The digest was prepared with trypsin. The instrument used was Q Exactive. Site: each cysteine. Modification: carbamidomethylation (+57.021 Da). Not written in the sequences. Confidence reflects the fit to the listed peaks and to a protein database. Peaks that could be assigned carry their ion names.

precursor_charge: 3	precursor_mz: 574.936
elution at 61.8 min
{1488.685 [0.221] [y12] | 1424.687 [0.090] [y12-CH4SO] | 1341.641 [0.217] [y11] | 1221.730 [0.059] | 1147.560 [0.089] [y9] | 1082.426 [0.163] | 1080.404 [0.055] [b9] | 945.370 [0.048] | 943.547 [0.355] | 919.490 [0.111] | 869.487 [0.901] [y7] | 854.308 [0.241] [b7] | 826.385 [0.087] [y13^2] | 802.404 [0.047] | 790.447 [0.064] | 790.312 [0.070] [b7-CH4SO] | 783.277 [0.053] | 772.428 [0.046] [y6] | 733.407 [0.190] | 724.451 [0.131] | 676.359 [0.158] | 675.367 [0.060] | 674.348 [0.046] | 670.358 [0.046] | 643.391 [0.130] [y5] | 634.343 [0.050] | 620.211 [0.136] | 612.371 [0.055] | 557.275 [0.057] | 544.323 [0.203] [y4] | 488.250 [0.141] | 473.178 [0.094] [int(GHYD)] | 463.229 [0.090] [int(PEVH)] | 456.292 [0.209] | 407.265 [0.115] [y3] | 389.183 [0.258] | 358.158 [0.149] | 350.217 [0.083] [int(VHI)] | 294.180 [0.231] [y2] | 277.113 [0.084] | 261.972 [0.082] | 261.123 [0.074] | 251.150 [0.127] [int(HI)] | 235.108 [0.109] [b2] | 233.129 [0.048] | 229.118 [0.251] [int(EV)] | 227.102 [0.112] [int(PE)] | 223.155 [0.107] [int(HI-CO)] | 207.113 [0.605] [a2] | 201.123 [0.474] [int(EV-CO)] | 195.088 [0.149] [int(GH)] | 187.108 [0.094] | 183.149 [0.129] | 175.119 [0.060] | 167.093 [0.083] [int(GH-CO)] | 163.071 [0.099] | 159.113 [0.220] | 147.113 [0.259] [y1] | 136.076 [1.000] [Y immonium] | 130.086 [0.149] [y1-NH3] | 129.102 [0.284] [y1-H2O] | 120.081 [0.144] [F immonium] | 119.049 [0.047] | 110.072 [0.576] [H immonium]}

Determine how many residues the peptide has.
Number of residues: 14.

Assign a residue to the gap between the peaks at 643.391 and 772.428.
That is a gap of 129.037, so it matches glutamate (E) (residue mass 129.043).

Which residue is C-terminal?
Lysine (K).

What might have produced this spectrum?
AYM[+15.9949]GHYDPEVHIFK - 0.99

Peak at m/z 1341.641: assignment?
It is y11 at m/z 1341.641: the last 11 residues (GHYDPEVHIFK), charge 1+.

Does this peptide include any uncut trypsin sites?
There are none.

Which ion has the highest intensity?
The signal at m/z 136.076 is annotated Y immonium: the immonium ion of tyrosine.